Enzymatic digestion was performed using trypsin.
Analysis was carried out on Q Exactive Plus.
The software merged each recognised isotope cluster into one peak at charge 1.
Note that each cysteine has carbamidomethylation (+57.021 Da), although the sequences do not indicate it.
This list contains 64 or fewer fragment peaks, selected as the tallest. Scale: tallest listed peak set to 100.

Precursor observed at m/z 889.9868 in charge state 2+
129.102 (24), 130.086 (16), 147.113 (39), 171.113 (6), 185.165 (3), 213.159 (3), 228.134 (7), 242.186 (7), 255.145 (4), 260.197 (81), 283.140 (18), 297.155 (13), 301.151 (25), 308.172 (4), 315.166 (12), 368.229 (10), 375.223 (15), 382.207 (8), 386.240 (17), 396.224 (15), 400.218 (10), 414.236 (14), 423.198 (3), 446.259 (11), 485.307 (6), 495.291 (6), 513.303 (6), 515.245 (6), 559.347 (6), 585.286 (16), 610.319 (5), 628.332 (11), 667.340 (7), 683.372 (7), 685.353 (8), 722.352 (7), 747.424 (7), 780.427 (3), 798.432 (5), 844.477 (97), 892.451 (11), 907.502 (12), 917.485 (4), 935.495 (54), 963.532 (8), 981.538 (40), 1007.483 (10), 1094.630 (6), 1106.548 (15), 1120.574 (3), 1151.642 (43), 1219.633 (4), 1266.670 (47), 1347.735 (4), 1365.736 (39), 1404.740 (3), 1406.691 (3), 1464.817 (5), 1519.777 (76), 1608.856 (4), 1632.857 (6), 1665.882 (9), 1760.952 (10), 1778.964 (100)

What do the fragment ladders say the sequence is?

Neutral precursor mass: 1777.959 Da, from m/z 889.9868 at charge 2+.

y series, reading in from the C-terminus, initial value water plus a proton (19.018):
y1 147.113: +128.095 = K
y2 260.197: +113.084 = L/I
y3 375.223: +115.026 = D
y4 446.259: +71.036 = A
y5 559.347: +113.088 = L/I
y7 747.424: +188.077 = perhaps G + M, or S + T (order unknown)
y8 844.477: +97.053 = P
y9 981.538: +137.061 = H
y10 1094.630: +113.092 = L/I
y11 1151.642: +57.012 = G
y12 1266.670: +115.028 = D
y13 1365.736: +99.066 = V
y14 1464.817: +99.081 = V
y16 1608.856: +144.039 = perhaps G + S (order unknown)
y17 1665.882: +57.026 = G
What remains between the final y ion and the whole peptide (MH+)? 113.08 = L/I

Stepping through the b ions from the N-terminus, beginning from a proton (1.007):
b2 171.113: +170.106 = perhaps A + V, or G + L/I (order unknown)
b3 228.134: +57.021 = G
b4 315.166: +87.032 = S
b5 414.236: +99.070 = V
b6 513.303: +99.067 = V
b7 628.332: +115.029 = D
b8 685.353: +57.021 = G
b9 798.432: +113.079 = L/I
b10 935.495: +137.063 = H
b? 1404.740: +469.245 = residues left unassigned
b? 1519.777: +115.037 = D
b? 1632.857: +113.080 = L/I
From the final b ion to the full peptide (MH+, water subtracted): 128.10 = K

Combined: LGGSVVDGLHP{188.077}LADLK. These steps give only the mass of each gap. L = Leu or Ile.

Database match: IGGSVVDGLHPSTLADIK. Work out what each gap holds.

188.077: ST, 188.080 by calculation
The whole peptide comes to 1777.957 Da, against 1777.959 measured.

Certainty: 99%
Matched peaks:
| m/z | ion |
|---|---|
| 129.102 | y1-18 |
| 130.086 | y1-17 |
| 147.113 | y1 |
| 171.113 | b2 |
| 228.134 | b3 |
| 242.186 | y2-18 |
| 260.197 | y2 |
| 297.155 | b4-18 |
| 301.151 | internal-GGSV |
| 308.172 | internal-GLH |
| 315.166 | b4 |
| 375.223 | y3 |
| 386.240 | a5 |
| 396.224 | b5-18 |
| 414.236 | b5 |
| 423.198 | internal-DGLH |
| 446.259 | y4 |
| 485.307 | a6 |
| 495.291 | b6-18 |
| 513.303 | b6 |
| 559.347 | y5 |
| 585.286 | internal-PSTLAD |
| 610.319 | b7-18 |
| 628.332 | b7 |
| 667.340 | b8-18 |
| 683.372 | y13^2+ |
| 685.353 | b8 |
| 747.424 | y7 |
| 780.427 | b9-18 |
| 798.432 | b9 |
| 844.477 | y8 |
| 907.502 | a10 |
| 917.485 | b10-18 |
| 935.495 | b10 |
| 963.532 | y9-18 |
| 981.538 | y9 |
| 1094.630 | y10 |
| 1151.642 | y11 |
| 1266.670 | y12 |
| 1347.735 | y13-18 |
| 1365.736 | y13 |
| 1404.740 | b15 |
| 1464.817 | y14 |
| 1519.777 | b16 |
| 1608.856 | y16 |
| 1632.857 | b17 |
| 1665.882 | y17 |
| 1778.964 | parent |